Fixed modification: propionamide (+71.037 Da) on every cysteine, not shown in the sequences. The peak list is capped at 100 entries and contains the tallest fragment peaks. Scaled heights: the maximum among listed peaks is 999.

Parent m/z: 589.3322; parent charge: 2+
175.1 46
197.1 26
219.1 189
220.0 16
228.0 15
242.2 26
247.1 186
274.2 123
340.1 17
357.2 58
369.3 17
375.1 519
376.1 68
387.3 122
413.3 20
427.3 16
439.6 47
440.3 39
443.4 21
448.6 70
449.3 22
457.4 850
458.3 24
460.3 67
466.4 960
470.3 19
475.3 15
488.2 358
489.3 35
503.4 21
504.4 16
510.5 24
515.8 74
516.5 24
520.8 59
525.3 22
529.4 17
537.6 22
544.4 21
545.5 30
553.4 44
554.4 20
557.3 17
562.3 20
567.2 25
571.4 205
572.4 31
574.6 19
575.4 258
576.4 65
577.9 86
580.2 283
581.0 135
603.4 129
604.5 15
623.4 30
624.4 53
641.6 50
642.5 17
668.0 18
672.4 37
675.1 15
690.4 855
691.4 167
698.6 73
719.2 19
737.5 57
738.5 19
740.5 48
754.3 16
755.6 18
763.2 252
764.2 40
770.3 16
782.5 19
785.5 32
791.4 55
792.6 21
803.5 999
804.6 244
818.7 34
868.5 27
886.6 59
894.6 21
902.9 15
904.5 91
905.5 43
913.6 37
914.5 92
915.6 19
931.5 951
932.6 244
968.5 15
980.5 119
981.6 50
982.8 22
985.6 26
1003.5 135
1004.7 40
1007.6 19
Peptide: FVQLDSTLVR
Probability: 99%
Modifications: none
Precursor mass error: -0.4 ppm
Bonds covered: 7 of 9
Order not fixed by the main ion series: F1-V2, S6-T7
Matched peaks: y_1 (175.1) | a_2 (219.1) | b_2 (247.1) | y_2 (274.2) | b_3-H2O (357.2) | b_3 (375.1) | b_3 13C (376.1) | y_3 (387.3) | y_8-H2O^2 (457.4) | a_4 (460.3) | y_8^2 (466.4) | y_4 or b_4 (488.2) | y_5 (575.4) | y_5 13C (576.4) | precursor-H2O^2 (580.2) | b_5 (603.4) | b_5 13C (604.5) | y_6 (690.4) | y_6 13C (691.4) | y_7-H2O (785.5) | b_7 (791.4) | y_7 (803.5) | y_7 13C (804.6) | b_8-H2O (886.6) | b_8 (904.5) | b_8 13C (905.5) | y_8-H2O (913.6) | y_8-NH3 (914.5) | y_8-NH3 13C (915.6) | y_8 (931.5) | y_8 13C (932.6) | b_9-H2O (985.6) | b_9 (1003.5) | b_9 13C (1004.7)

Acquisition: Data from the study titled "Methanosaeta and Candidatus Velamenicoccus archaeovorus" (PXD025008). Sample details: run type: fraction series; organism: Methanosaeta and Candidatus Velamenicoccus archaeovorus (enrichment culture); material: cells; medium: methanogenic medium with limonene as carbon source; fraction: gel slice 02. The protease here was trypsin. For these measurements the instrument was LTQ Orbitrap Velos and fragmentation was done by CID. Low-resolution MS/MS; allow 0.5 m/z on fragment masses.